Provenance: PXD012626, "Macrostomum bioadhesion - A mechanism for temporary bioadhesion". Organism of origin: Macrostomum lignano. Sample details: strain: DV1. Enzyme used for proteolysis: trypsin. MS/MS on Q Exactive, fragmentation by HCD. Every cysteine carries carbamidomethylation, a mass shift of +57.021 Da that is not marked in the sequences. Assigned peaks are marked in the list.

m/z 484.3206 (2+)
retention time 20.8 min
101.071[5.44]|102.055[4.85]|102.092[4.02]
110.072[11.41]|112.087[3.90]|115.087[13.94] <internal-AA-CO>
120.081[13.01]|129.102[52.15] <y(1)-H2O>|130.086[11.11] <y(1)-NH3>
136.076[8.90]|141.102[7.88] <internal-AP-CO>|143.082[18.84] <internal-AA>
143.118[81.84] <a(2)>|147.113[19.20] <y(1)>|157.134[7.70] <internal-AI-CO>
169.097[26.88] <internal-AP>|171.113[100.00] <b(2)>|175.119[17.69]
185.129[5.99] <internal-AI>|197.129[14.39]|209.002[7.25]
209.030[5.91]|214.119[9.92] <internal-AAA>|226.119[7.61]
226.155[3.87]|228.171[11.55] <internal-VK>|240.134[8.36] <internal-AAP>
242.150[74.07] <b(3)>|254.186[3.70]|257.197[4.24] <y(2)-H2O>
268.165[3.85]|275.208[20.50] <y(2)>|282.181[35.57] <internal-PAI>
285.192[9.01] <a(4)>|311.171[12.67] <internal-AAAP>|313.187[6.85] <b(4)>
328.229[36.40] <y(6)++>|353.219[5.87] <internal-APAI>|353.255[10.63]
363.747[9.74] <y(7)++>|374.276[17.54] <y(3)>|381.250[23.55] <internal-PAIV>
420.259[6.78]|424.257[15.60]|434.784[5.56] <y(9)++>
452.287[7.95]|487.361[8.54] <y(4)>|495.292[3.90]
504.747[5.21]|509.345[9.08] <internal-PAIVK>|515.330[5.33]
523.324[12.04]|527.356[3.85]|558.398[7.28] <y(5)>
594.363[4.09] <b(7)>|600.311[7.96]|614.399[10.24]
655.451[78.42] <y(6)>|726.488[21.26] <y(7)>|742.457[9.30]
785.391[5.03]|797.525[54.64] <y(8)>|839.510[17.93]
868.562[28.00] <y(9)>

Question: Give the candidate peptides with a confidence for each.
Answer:
1. VAAAPAIVKK (confidence 99%)

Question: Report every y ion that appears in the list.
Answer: y1, y2, y3, y4, y5, y6, y7, y8 and y9.

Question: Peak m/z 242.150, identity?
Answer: The peak at m/z 242.150 belongs to b(3), i.e. the first 3 residues (VAA), charge 1+.

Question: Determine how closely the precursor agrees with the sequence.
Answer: The calculated m/z equals 484.3186; accordingly, the error equals +4.2 ppm.